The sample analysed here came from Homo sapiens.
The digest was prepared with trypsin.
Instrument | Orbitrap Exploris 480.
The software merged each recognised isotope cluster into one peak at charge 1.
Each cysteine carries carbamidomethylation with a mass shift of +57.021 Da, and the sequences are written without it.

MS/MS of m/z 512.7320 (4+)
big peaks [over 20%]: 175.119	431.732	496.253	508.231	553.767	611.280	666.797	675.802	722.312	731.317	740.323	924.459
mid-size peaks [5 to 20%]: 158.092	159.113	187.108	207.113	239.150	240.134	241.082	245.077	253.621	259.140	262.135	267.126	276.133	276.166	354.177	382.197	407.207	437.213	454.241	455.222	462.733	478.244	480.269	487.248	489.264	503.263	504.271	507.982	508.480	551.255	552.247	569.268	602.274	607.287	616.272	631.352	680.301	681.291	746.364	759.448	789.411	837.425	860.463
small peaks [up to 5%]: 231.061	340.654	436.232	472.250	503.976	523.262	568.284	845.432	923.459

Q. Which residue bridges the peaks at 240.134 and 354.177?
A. The spacing of 114.043 matches asparagine (N), whose residue mass is 114.043.

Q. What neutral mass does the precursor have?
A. Evaluating 4 × (m/z − 1.00728) gives 2046.899 Da.

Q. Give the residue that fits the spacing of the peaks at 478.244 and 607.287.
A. The gap is 129.043, which matches glutamate (E), residue mass 129.043.

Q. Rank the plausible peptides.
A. [-17.0265]-QKNTNEEDDEVREAMTR 0.99

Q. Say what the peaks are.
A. 175.119 = y1, 276.166 = y2, 407.207 = y3, 478.244 = y4, 607.287 = y5, 382.197 = y6^2, 431.732 = y7^2, 496.253 = y8^2, 553.767 = y9^2, 611.280 = y10^2, 675.802 = y11^2, 740.323 = y12^2, 240.134 = b2, 354.177 = b3, 455.222 = b4, 569.268 = b5, 158.092 = y1-NH3, 259.140 = y2-NH3, 746.364 = y6-NH3, 845.432 = y7-NH3, 487.248 = y8-H2O^2, 602.274 = y10-H2O^2, 666.797 = y11-H2O^2, 731.317 = y12-H2O^2, 437.213 = b4-H2O, 551.255 = b5-H2O, 276.133 = b5-H2O^2, 680.301 = b6-H2O, 681.291 = b6-NH3, 340.654 = b6-H2O^2, 508.231 = parent-H2O^4, 231.061 = internal DD, 245.077 = internal ED, 508.480 = parent-H2O^4 13C

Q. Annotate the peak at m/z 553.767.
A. Identity of m/z 553.767: y9^2 - the last 9 residues (DEVREAMTR), charge 2+.